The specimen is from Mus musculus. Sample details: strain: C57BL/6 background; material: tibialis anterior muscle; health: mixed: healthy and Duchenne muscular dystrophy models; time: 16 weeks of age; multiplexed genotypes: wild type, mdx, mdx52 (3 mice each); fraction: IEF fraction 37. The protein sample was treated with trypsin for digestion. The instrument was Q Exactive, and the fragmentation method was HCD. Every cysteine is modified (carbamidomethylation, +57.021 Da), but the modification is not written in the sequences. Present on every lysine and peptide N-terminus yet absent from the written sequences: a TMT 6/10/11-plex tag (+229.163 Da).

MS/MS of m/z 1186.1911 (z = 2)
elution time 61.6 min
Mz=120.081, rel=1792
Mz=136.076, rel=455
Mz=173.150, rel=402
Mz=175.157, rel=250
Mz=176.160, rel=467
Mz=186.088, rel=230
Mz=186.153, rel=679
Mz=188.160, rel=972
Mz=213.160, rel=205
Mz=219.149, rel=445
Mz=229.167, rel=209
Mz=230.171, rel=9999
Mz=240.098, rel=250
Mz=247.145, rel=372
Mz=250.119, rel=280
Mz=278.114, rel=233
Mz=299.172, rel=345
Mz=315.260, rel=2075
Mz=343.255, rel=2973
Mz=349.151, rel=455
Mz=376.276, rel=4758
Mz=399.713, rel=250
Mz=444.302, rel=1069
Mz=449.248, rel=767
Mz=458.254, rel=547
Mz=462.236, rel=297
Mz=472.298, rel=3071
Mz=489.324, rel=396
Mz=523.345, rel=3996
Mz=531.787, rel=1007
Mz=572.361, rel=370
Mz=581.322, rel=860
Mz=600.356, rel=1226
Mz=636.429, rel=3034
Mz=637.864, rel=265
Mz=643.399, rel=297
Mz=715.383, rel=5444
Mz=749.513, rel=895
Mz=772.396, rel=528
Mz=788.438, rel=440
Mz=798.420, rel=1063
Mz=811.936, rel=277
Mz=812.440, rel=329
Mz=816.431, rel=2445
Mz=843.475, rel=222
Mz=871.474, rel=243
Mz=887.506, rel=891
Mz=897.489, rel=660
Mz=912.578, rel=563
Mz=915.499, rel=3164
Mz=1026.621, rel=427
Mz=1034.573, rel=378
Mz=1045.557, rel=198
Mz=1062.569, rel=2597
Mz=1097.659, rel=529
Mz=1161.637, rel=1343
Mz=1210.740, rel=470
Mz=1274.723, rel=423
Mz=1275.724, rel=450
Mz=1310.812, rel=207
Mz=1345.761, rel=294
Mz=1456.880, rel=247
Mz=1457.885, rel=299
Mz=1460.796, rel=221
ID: LEQDTVFVLANYILFK
Estimated confidence: high, 99%
Runners-up: none
Modified residues: only the fixed ones | Formula: C108[13C]8H181N21[15N]2O29 | Monoisotopic mass: 2370.3605 Da | Matched intensity: 86% | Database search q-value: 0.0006 | Protein match: Alpha-1-antitrypsin 1-5 (Serpina1e, Q00898) | Location: 194-209 | Neutral mass: 2370.368 Da | Stretches of unproven order: none
Assigned peaks:
376.276  y1+
523.345  y2+
636.429  y3+
749.513  y4+
912.578  y5+
1026.621  y6+
1097.659  y7+
1210.740  y8+
1456.880  y10+
343.255  b1+
472.298  b2+
600.356  b3+
715.383  b4+
816.431  b5+
915.499  b6+
1062.569  b7+
1161.637  b8+
1274.723  b9+
1345.761  b10+
798.420  b5-H2O+
897.489  b6-H2O+
315.260  a1+
444.302  a2+
572.361  a3+
788.438  a5+
887.506  a6+
1034.573  a7+
186.088  AN internal
213.160  VL internal
219.149  VF-CO internal
247.145  VF internal
250.119  NY-CO internal
278.114  NY internal
299.172  LAN internal
349.151  ANY internal
462.236  LANY internal
120.081  imm(F)
136.076  imm(Y)
230.171  tag ion
1275.724  b9+ 13C
1457.885  y10+ 13C